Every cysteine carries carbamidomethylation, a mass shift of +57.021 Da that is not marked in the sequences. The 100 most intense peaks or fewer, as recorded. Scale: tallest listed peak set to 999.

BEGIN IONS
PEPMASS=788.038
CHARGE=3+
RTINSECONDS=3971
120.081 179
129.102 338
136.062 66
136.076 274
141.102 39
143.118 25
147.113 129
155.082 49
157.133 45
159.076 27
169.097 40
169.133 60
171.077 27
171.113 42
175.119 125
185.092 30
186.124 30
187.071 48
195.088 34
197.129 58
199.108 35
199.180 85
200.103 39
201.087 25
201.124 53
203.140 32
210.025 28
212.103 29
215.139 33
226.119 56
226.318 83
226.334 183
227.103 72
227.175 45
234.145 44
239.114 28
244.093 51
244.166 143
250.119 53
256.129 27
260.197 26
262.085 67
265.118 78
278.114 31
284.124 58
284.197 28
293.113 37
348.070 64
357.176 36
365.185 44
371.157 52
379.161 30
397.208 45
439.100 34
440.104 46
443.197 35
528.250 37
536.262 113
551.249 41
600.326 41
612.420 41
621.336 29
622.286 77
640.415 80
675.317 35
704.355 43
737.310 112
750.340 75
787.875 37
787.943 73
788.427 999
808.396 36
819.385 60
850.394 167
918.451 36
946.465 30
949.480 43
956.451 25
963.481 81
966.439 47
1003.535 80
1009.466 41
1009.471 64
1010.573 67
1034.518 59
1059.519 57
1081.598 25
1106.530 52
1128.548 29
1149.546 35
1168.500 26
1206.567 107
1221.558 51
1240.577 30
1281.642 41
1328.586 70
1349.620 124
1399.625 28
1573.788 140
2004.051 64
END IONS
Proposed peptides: {"HGKELGGESNFGDALLDAGESMK": "99%"}
Calculated monoisotopic mass: 2361.0907 Da
Bonds covered: 13 of 22
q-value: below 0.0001
Source protein: Endophilin-A2 (Sh3gl1, O35964)
Protein positions: 100-122
Species: Rattus norvegicus
Observed mass: 2361.092 Da
Peak labels:
mz,ion
129.10,y1-H2O
120.08,F immonium
850.39,y8
147.11,y1
737.31,y7
1206.57,y12
963.48,y9
622.29,y6
1328.59,b13
1009.47,b10
1034.52,y10
244.09,int. GGE
365.19,y3
551.25,y5
357.18,int. ELGG
808.40,b8
1149.55,y11
195.09,b2
1399.63,b14

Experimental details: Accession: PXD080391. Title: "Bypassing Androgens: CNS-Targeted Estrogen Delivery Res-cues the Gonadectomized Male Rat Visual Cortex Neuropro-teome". This one is from Rattus norvegicus. Sample conditions: strain: Brown Norway; material: visual cortex; treatment: orchiectomy. The enzyme used for digestion was trypsin. Data were collected on Orbitrap Exploris 480.